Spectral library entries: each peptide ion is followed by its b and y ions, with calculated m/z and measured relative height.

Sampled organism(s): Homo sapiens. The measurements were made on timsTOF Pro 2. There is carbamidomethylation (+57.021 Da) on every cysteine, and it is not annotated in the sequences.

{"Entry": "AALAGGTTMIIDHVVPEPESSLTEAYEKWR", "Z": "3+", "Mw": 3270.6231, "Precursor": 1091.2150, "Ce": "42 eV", "msms": [[327.203,49.1,"b4+"],[441.246,22.4,"b6+"],[541.767,32.8,"y8++"],[618.336,8.6,"y4+"],[641.825,23.3,"y10++"],[643.341,22.4,"b8+"],[685.341,19.0,"y11++"],[798.389,50.9,"y13++"],[852.436,30.2,"y6+"],[911.436,60.4,"y15++"],[981.479,20.7,"y7+"],[1079.034,31.0,"y18++"],[1082.526,53.5,"y8+"],[1095.559,8.6,"b22++"],[1136.548,100.0,"y19++"],[1315.152,56.1,"y22++"],[1369.675,22.4,"y11+"],[1444.710,10.3,"y25++"],[1450.772,8.6,"b15+"],[1456.223,31.9,"b28++"],[1473.221,21.6,"y26++"],[1508.740,19.0,"y27++"],[1595.770,31.9,"y13+"]]}

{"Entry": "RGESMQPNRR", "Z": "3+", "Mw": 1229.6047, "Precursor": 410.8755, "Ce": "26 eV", "msms": [[271.662,33.0,"y4++"],[331.220,9.8,"y2+"],[335.691,31.6,"y5++"],[343.172,22.3,"b3+"],[401.211,12.1,"y6++"],[430.204,100.0,"b4+"],[444.727,46.0,"y7++"],[445.263,10.7,"y3+"],[509.248,24.2,"y8++"],[528.754,35.8,"b9++"],[537.759,60.4,"y9++"],[542.316,30.2,"y4+"],[561.245,83.3,"b5+"],[689.304,28.4,"b6+"],[786.356,5.1,"b7+"],[888.447,13.0,"y7+"],[900.399,18.6,"b8+"]]}

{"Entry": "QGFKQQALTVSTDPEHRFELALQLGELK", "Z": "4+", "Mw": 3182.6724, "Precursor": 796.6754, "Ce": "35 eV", "msms": [[260.197,100.0,"y2+"],[333.156,21.1,"b3+"],[446.261,32.6,"y4+"],[451.248,38.1,"b8++"],[501.772,66.7,"b9++"],[594.822,74.9,"b11++"],[687.404,15.0,"y6+"],[788.405,14.3,"b7+"],[890.491,47.6,"y15++"],[901.489,19.0,"b8+"],[998.529,55.8,"y17++"],[1042.045,17.7,"y18++"],[1091.579,39.5,"y19++"],[1142.103,48.3,"y20++"]]}

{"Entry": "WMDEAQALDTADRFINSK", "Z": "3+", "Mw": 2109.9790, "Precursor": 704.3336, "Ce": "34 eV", "msms": [[234.145,72.8,"y2+"],[318.127,34.0,"b2+"],[348.188,60.2,"y3+"],[433.154,29.1,"b3+"],[461.272,66.0,"y4+"],[526.280,38.8,"y9++"],[562.197,45.6,"b4+"],[583.794,24.3,"y10++"],[608.340,43.7,"y5+"],[640.336,40.8,"y11++"],[675.854,45.6,"y12++"],[739.884,20.4,"y13++"],[761.292,22.3,"b6+"],[764.441,34.0,"y6+"],[775.402,61.2,"y14++"],[832.329,46.6,"b7+"],[839.923,40.8,"y15++"],[879.468,22.3,"y7+"],[897.437,100.0,"y16++"],[962.957,22.3,"y17++"],[1051.553,42.7,"y9+"],[1166.580,51.5,"y10+"],[1279.664,34.0,"y11+"],[1350.701,9.7,"y12+"],[1478.760,30.1,"y13+"]]}

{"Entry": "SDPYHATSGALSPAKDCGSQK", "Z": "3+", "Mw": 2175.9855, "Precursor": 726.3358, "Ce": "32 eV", "msms": [[494.212,51.3,"b10++"],[495.737,65.5,"y9++"],[539.253,100.0,"y10++"],[579.255,29.4,"y5+"],[595.795,18.5,"y11++"],[600.241,28.6,"b5+"],[694.282,31.9,"y6+"],[703.341,24.4,"y14++"],[789.383,21.0,"y16++"],[799.876,19.3,"b16++"],[857.912,8.4,"y17++"],[893.415,38.6,"y8+"],[939.444,40.3,"y18++"],[987.417,17.7,"b10+"],[987.971,78.2,"y19++"],[990.467,9.2,"y9+"],[1077.499,16.8,"y10+"],[1100.501,26.0,"b11+"],[1187.533,10.1,"b12+"]]}

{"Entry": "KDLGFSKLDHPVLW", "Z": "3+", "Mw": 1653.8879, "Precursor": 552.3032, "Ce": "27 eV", "msms": [[318.181,81.4,"y2+"],[414.235,24.4,"b4+"],[502.774,91.8,"b9++"],[504.287,26.7,"y8++"],[514.302,32.6,"y4+"],[571.304,12.8,"b10++"],[669.364,100.0,"b12++"],[725.906,47.7,"b13++"],[1004.541,31.4,"b9+"],[1094.599,11.6,"y9+"]]}

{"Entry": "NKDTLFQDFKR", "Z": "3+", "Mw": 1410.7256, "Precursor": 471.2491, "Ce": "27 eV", "msms": [[303.214,28.9,"y2+"],[358.172,6.1,"b3+"],[360.190,72.2,"b6++"],[420.722,27.8,"y6++"],[424.219,5.6,"b7++"],[450.282,70.6,"y3+"],[459.220,53.9,"b4+"],[527.788,23.9,"y8++"],[565.309,100.0,"y4+"],[572.304,55.6,"b5+"],[585.301,16.1,"y9++"],[693.368,59.4,"y5+"],[719.372,27.2,"b6+"],[840.436,28.9,"y6+"],[953.520,12.2,"y7+"],[1054.568,13.3,"y8+"]]}

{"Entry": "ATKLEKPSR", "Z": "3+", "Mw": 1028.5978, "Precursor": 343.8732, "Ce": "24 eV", "msms": [[359.204,79.4,"y3+"],[414.271,28.8,"b4+"],[429.264,31.5,"y7++"],[487.299,28.8,"y4+"],[616.341,67.8,"y5+"],[729.425,100.0,"y6+"]]}

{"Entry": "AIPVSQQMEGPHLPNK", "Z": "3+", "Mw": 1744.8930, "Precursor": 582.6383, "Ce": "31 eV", "msms": [[261.156,64.1,"y2+"],[304.679,30.4,"y5++"],[358.208,100.0,"y3+"],[381.716,87.0,"y7++"],[471.293,56.5,"y4+"],[575.787,52.2,"y10++"],[608.352,31.5,"y5+"],[638.311,43.5,"b12++"],[683.333,92.4,"y12++"],[705.404,64.1,"y6+"],[762.426,32.6,"y7+"],[891.468,12.0,"y8+"],[1150.567,21.7,"y10+"],[1278.626,26.1,"y11+"]]}